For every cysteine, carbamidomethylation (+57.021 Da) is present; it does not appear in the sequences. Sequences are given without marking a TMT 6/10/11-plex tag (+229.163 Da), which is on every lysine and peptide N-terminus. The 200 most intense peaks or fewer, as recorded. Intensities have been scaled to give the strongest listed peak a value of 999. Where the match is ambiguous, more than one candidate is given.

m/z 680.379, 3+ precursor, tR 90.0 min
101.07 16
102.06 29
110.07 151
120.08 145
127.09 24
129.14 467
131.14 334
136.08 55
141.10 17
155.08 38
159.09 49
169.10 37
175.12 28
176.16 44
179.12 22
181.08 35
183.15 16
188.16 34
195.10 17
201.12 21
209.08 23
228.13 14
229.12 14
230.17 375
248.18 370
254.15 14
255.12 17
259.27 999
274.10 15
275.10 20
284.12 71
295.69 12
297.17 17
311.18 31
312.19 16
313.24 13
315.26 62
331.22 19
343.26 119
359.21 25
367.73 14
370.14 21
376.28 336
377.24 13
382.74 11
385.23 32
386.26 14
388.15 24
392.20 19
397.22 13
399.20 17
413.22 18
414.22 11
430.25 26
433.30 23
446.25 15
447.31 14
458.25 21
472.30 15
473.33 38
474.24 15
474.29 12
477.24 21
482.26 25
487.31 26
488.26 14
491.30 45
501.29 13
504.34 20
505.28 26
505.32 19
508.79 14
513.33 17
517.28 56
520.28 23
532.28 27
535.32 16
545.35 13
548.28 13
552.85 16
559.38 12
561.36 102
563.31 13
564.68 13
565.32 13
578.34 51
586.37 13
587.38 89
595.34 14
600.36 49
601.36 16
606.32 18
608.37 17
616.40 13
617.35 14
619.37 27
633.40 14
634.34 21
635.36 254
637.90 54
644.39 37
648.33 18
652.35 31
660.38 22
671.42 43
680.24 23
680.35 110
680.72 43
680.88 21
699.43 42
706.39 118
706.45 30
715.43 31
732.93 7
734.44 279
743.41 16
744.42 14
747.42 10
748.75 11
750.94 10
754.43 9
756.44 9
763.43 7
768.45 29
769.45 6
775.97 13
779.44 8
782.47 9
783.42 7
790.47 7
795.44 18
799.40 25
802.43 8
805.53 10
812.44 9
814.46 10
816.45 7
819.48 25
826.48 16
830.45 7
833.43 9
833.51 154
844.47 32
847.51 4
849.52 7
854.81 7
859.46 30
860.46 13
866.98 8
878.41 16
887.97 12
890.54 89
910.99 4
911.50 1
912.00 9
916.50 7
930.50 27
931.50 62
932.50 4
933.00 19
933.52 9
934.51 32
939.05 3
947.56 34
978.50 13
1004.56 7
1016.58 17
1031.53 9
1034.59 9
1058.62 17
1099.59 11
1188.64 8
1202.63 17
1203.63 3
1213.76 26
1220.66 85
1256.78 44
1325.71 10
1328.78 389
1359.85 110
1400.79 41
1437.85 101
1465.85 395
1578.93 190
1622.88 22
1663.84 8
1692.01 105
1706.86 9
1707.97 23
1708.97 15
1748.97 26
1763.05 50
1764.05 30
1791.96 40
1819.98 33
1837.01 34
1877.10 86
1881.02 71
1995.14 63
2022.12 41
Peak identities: immonium F (120.08) | reporter ion (129.14) | reporter ion (131.14) | whole tag (230.17) | internal SAD (274.10) | a1 (315.26) | b1 (343.26) | y1 (376.28) | internal PFF (392.20) | y2 (491.30) | a3 (559.38) | y3 (578.34) | b3 (587.38) | y4-H2O (617.35) | y4 (635.36) | y5 (706.39) | a4 (706.45) | b4 (734.44) | a5 (805.53) | y6 (819.48) | b5 (833.51) | b6 (890.54) | y7-H2O (916.50) | y7 (934.51) | b7 (947.56) | b8-H2O (1016.58) | b8 (1034.59) | b10 (1220.66)
Sequence: IPFFVGGSADLAGSN(+0.98)K 0.99
PTMs: deamidation on N15
Chemical formula: C88[13C]8H149N19[15N]2O27
Matched intensity: 33%
Cleavages seen: 14 of 15
Stretches of unproven order: P2-F3

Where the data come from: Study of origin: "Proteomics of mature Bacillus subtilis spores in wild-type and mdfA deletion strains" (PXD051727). The sample comes from Bacillus subtilis PY79. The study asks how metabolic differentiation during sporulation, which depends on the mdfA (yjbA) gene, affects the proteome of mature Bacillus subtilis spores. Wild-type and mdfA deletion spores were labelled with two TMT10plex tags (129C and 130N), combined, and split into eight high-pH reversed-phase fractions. Sample conditions: strain: PY79; material: mature spores; extract: high pH reversed-phase peptide fraction; fraction: 6. The protease used was trypsin. Acquisition was done on Orbitrap Fusion.